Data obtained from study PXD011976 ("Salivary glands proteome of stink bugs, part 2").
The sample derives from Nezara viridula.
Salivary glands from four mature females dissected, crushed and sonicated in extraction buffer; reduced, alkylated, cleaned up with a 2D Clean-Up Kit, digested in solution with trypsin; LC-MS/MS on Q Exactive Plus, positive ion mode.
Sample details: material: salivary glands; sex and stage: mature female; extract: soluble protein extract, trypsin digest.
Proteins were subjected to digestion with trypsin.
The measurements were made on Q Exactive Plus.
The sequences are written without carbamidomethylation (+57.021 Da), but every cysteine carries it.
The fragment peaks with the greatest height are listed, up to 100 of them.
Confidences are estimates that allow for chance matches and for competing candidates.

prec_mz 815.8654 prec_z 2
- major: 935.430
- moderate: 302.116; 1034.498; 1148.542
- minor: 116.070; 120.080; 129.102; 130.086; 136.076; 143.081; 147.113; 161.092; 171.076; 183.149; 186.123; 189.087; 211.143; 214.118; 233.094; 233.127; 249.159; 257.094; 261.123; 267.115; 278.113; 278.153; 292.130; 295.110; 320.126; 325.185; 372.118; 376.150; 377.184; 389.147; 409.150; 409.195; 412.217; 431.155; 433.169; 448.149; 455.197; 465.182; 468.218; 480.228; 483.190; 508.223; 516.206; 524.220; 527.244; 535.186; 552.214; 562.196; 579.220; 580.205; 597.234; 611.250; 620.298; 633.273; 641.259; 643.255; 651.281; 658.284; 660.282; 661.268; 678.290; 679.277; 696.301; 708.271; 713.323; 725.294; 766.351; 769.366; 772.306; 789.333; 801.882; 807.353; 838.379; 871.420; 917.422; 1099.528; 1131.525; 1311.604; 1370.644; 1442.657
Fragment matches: 935.430 is y8, 302.116 is b3-H2O, 1148.542 is y10, 1034.498 is y9, 1311.604 is y11, 278.113 is int(YN), 696.301 is b6, 725.294 is y6, 409.150 is int(MYN), 136.076 is imm. Y, 527.244 is int(PINSD), 320.126 is b3, 580.205 is b5-NH3, 658.284 is int(PINSDM), 267.115 is int(MY-CO), 189.087 is b2, 597.234 is b5, 679.277 is b6-NH3, 611.250 is y5, 295.110 is int(MY), 377.184 is int(YNV), 483.190 is b4, 455.197 is a4, 508.223 is int(MYNV), 917.422 is y8-H2O, 171.076 is b2-H2O, 524.220 is y4, 1131.525 is y10-NH3, 579.220 is b5-H2O, 838.379 is y7, 678.290 is b6-H2O, 278.153 is y2, 325.185 is int(PIN), 147.113 is y1, 186.123 is int(NV-CO), 261.123 is y2-NH3, 161.092 is a2, 129.102 is y1-H2O, 409.195 is y3, 807.353 is p-NH3++, 183.149 is int(PI-CO), 1442.657 is y12, 465.182 is b4-H2O, 468.218 is y8++, 214.118 is int(NV), 448.149 is int(NSDM), 708.271 is y6-NH3, 130.086 is y1-NH3, 233.094 is int(TM), 412.217 is int(PINS), 292.130 is a3, 211.143 is int(PI)
Peptide call: STMYNVPINSDMMK (99%)
Calculated mass: 1629.7201 Da | Precursor mass error: -2.4 ppm | Bond coverage: 12 of 13 | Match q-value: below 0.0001 | Protein's organism: Nezara viridula | Order not fixed by the main ion series: S1-T2